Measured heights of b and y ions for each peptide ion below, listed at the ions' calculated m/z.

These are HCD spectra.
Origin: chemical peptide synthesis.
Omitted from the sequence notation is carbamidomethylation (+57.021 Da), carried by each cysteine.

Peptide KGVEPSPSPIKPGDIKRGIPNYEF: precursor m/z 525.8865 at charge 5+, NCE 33
166.086,999 y1
186.124,22 b2
207.621,7 b4++
256.147,14 b5++
285.192,106 b3
295.129,26 y2
299.663,73 b6++
391.706,22 b8++
414.235,637 b4
440.232,18 b9++
470.245,23 y12+++
511.287,72 b5
562.298,15 y9++
598.320,330 b6
609.348,42 b12++
615.340,28 y16+++
615.351,28 b18+++
618.840,13 y10++
653.046,36 b19+++
669.288,26 y5
676.702,19 y18+++
685.397,27 b20+++
695.372,57 b7
723.411,227 b21+++
753.391,44 y13++
777.766,36 b22+++
782.404,58 b8
817.438,25 y14++
922.507,37 y16++
922.523,37 b18++
992.541,72 b10
1014.549,15 y18++
1120.636,23 b11

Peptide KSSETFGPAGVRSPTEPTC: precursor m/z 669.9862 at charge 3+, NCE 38
179.048,999 y1
216.134,57 b2
280.096,338 y2
303.166,19 b3
369.177,18 b7++
377.149,339 y3
432.209,41 b4
533.257,47 b5
609.317,24 b12++
652.833,29 b13++
680.325,28 b6
701.360,17 b14++
737.346,90 b7
751.884,38 b15++
816.405,78 b16++
905.436,16 b9
947.425,12 y8
962.458,11 b10
1061.526,25 b11
1103.515,12 y10

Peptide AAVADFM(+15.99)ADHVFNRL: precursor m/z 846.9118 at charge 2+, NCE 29
143.081,275 b2
242.150,985 b3
288.203,141 y2
313.187,210 b4
402.246,346 y3
428.214,291 b5
450.738,19 y7++
486.257,53 y8++
549.314,999 y4
559.774,134 y9++
575.282,154 b6
633.308,662 y10++
648.383,486 y5
690.822,336 y11++
722.318,89 b7
726.340,786 y12++
775.875,559 y13++
781.364,167 b14++
785.442,985 y6
793.355,48 b8
811.393,136 y14++
900.469,442 y7
908.382,67 b9
971.506,646 y8
1045.441,182 b10
1118.541,307 y9
1144.509,191 b11
1265.609,272 y10
1291.578,75 b12
1380.636,340 y11
1405.620,20 b13
1451.674,319 y12
1550.742,31 y13

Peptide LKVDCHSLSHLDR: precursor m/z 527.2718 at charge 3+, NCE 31
175.119,176 y1
242.186,144 b2
270.648,39 y4++
290.146,43 y2
314.164,35 y5++
341.255,52 b3
370.706,15 y6++
377.189,24 b6++
403.230,69 y3
414.222,38 y7++
420.705,44 b7++
456.282,36 b4
477.247,16 b8++
482.752,116 y8++
520.763,11 b9++
540.289,98 y4
562.767,268 y9++
589.293,17 b10++
616.312,7 b5
620.280,329 y10++
627.321,231 y5
669.815,999 y11++
703.348,14 b12++
733.862,173 y12++
740.405,110 y6
753.371,19 b6
827.437,185 y7
840.403,16 b7
953.487,6 b8
964.496,40 y8
1040.519,7 b9
1124.527,13 y9
1239.553,6 y10

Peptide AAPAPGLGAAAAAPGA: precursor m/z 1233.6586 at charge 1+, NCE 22
578.330,19 b7
635.351,26 b8
656.336,27 y9
706.388,87 b9
777.425,175 b10
848.462,255 b11
919.500,999 b12
923.495,246 y12
1091.584,209 y14
1144.611,131 b15

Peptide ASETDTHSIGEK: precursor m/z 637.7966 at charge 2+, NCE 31
147.113,419 y1
159.076,418 b2
276.155,85 y2
288.119,108 b3
333.177,571 y3
335.680,29 y6++
386.203,113 y7++
389.167,104 b4
443.717,76 y8++
446.261,250 y4
494.241,543 y9++
504.194,57 b5
533.293,512 y5
558.762,502 y10++
602.278,999 y11++
605.241,32 b6
670.352,435 y6
742.300,99 b7
771.400,588 y7
829.332,127 b8
886.427,704 y8
942.416,58 b9
987.474,872 y9
999.438,71 b10
1116.517,377 y10
1128.480,170 b11
1203.549,71 y11

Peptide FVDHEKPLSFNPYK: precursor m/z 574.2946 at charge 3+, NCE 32
147.113,893 y1
247.144,370 b2
310.176,224 y2
362.171,164 b3
407.229,484 y3
483.258,320 y8++
483.756,331 b8++
521.272,215 y4
527.272,155 b9++
628.273,255 b5
657.828,400 b11++
668.340,324 y5
680.356,501 y11++
706.354,362 b12++
737.870,999 y12++
755.372,812 y6
756.367,503 b6
787.404,324 y13++
868.456,268 y7
965.509,469 y8
966.504,340 b8

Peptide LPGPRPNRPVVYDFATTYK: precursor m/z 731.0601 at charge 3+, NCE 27
147.113,9 y1
310.176,10 y2
411.224,4 y3
444.762,12 b8++
730.383,8 y12++
731.402,999 b13++
804.936,4 b14++
840.454,6 b15++
845.404,2 y7
890.978,8 b16++
941.502,19 b17++
1023.034,12 b18++
1303.657,3 y11
1881.997,2 b17

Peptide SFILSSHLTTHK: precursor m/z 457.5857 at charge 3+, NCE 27
147.113,83 y1
235.108,464 b2
284.172,48 y2
348.192,78 b3
368.709,95 y6++
385.219,32 y3
412.225,103 y7++
455.741,458 y8++
461.276,4 b4
486.267,105 y4
512.283,856 y9++
568.825,999 y10++
599.351,103 y5
642.359,44 y11++
736.410,58 y6
823.442,63 y7
910.474,238 y8
1023.558,32 y9

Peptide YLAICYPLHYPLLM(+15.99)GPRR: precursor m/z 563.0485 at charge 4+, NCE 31
175.119,110 y1
277.155,307 b2
348.192,120 b3
419.229,39 y10+++
478.279,114 y8++
489.275,226 y12+++
543.629,123 y13+++
559.811,88 y9++
596.973,465 y14+++
621.307,152 b5
628.340,153 y10++
634.667,258 y15+++
658.346,488 y16+++
684.882,75 y11++
696.041,76 y17+++
733.408,999 y12++
814.940,368 y13++
894.955,501 y14++
951.497,41 y15++
987.016,19 y16++

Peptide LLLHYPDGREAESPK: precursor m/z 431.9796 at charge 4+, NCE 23
147.113,9 y1
227.175,105 b2
239.163,11 b4++
244.166,27 y2
320.694,17 b5++
331.198,27 y3
362.512,78 y10+++
416.867,33 y11+++
426.734,3 b7++
437.225,487 y8++
462.553,361 y12+++
477.318,64 b4
494.584,21 b13+++
494.738,34 y9++
500.248,999 y13+++
526.935,3 b14+++
531.277,6 y5
537.942,832 y14+++
543.265,414 y10++
624.796,401 y11++
640.382,14 b5
660.320,3 y6
693.326,113 y12++
697.857,12 b12++
741.373,14 b13++
749.868,4 y13++
873.442,2 y8
988.469,2 y9
1085.522,7 y10

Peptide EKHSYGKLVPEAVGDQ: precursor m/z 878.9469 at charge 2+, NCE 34
147.076,313 y1
262.103,105 y2
319.125,98 y3
395.204,46 b3
418.193,120 y4
489.230,67 y5
645.299,45 b5
670.354,46 b12++
715.326,375 y7
805.912,190 b15++
814.426,999 y15++
830.416,55 b7
1042.568,307 b9